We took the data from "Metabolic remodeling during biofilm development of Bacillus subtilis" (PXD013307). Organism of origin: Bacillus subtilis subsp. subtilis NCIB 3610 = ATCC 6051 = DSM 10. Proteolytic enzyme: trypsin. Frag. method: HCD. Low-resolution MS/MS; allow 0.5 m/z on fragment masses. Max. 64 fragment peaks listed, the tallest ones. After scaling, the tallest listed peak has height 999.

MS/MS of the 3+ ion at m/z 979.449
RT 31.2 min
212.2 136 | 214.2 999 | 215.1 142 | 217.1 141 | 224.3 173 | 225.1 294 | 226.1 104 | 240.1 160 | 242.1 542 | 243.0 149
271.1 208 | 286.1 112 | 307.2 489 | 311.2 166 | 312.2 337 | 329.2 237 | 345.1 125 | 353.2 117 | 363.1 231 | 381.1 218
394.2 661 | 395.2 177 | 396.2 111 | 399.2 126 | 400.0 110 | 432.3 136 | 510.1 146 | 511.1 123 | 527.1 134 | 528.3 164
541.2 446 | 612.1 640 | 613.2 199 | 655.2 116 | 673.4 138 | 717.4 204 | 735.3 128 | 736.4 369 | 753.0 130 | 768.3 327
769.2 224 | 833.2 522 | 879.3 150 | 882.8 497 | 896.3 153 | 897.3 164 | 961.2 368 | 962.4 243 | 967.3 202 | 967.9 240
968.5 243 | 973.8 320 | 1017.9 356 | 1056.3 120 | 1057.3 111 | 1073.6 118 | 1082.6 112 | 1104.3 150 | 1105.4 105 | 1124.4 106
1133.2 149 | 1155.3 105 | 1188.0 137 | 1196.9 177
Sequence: QLSSEQTENGVVC[Carbamidomethyl]ASAGNHAQGVAFSC[Carbamidomethyl]K (confidence 99%)
Mods: carbamidomethylation on C13 and carbamidomethylation on C27 | Chemical formula: C119H190N38O45S2 | Theoretical neutral mass: 2935.3189 Da | Cleavages seen: 15 of 27 | Organism: Bacillus subtilis | Measured neutral mass: 2935.325 Da
Marked peaks:
- a2, 214.2
- b2-NH3, 225.1
- b2, 242.1
- y4^2, 271.1
- y2, 307.2
- b3-H2O, 311.2
- b3-NH3, 312.2
- b3, 329.2
- y3, 394.2
- y3 M+1, 395.2
- b4-NH3, 399.2
- b5-NH3, 528.3
- y4, 541.2
- y5, 612.1
- y5 M+1, 613.2
- b6-H2O, 655.2
- b6, 673.4
- y14^2, 717.4
- y7, 768.3
- y16^2, 833.2
- y8-NH3, 879.3
- y17^2, 882.8
- y8, 896.3
- y9, 967.3
- prec-H2O^3, 973.8
- y20^2, 1017.9
- y10 or b22-H2O^2, 1104.3
- y23^2, 1196.9